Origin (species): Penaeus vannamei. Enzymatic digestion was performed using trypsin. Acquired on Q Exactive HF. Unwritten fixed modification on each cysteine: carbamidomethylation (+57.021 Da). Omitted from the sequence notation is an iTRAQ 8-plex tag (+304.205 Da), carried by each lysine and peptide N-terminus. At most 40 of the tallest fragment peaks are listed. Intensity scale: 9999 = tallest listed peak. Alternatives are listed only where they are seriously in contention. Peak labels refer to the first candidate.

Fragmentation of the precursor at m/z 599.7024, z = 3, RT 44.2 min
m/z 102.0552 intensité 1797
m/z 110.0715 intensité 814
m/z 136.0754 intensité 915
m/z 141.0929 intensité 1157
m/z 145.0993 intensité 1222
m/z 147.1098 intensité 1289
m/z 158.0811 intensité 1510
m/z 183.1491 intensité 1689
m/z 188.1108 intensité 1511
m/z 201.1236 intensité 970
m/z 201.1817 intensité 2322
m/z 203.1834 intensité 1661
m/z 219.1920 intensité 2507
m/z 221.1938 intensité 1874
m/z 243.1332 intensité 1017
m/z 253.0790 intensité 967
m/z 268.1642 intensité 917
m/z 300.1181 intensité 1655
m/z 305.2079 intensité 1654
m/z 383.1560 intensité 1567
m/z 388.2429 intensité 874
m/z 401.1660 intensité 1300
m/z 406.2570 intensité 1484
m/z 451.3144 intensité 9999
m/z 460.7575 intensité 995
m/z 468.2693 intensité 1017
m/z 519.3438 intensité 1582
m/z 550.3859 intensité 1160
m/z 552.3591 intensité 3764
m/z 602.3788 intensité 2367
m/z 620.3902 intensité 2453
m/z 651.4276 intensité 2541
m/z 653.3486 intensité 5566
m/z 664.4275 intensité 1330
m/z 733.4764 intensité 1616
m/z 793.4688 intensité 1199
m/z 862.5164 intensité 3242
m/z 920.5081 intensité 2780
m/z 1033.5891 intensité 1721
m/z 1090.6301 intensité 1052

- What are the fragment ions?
  - 451.3144: y1
- 552.3591: y2
- 651.4276: y3
- 468.2693: b1
- 653.3486: b3
- 920.5081: b6
- 1033.5891: b7
- 268.1642: int(PIG)
- 136.0754: immonium Y
- 305.2079: whole tag

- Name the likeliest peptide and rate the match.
  YGQPIGLIVTK
P(correct): 99%

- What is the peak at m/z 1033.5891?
  The signal at m/z 1033.5891 corresponds to b7, namely the first 7 residues (YGQPIGL), charge 1+.

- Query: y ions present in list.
  y1, y2 and y3.